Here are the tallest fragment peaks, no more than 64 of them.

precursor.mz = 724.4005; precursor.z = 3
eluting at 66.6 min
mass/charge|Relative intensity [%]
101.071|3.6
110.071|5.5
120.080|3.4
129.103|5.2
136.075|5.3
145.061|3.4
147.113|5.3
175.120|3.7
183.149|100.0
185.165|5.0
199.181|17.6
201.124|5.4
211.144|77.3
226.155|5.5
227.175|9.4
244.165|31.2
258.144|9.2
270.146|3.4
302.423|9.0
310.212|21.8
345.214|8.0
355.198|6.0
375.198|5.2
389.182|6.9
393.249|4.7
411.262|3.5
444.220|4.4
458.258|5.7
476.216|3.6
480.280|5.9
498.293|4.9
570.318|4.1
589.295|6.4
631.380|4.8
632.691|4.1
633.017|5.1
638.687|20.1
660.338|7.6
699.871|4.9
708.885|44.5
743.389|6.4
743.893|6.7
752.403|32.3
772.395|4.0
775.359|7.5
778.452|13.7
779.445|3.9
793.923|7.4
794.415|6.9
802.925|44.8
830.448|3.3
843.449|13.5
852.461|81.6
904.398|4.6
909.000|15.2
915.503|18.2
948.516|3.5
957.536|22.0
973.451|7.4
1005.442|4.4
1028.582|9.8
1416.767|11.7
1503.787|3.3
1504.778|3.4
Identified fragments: 147.11 y1, 244.17 y2, 345.21 y3, 631.38 y5, 778.45 y6, 915.50 y7, 458.26 y7++, 1028.58 y8, 1416.77 y11, 708.89 y11++, 1503.79 y12, 752.40 y12++, 802.93 y13++, 852.46 y14++, 909.00 y15++, 957.54 y16++, 638.69 y16+++, 145.06 b2, 258.14 b3, 355.20 b4, 129.10 y1-H2O, 226.16 y2-H2O, 570.32 y9-NH3++, 699.87 y11-H2O++, 743.39 y12-H2O++, 743.89 y12-NH3++, 793.92 y13-H2O++, 794.42 y13-NH3++, 843.45 y14-H2O++, 948.52 y16-H2O++, 183.15 int(IP-CO), 201.12 int(VT), 211.14 int(IP), 310.21 int(PIV), 389.18 int(PYQ), 411.26 int(PIVT), 476.22 int(SPYQ), 498.29 int(PIVTS), 101.07 imm. Q, 110.07 imm. H, 120.08 imm. F, 136.08 imm. Y, 1504.78 y12 13C
Likeliest peptide: SGIPIVTSPYQIHFTK[Carbamidomethyl]TPK
Assignment confidence: 75%
Precursor neutral mass: 2170.180 Da

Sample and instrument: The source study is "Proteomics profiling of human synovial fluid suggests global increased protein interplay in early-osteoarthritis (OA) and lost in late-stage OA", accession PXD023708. The origin of the sample is Homo sapiens. Protease: trypsin. The mass spectrometer used was Q Exactive HF-X, with HCD as the fragmentation method.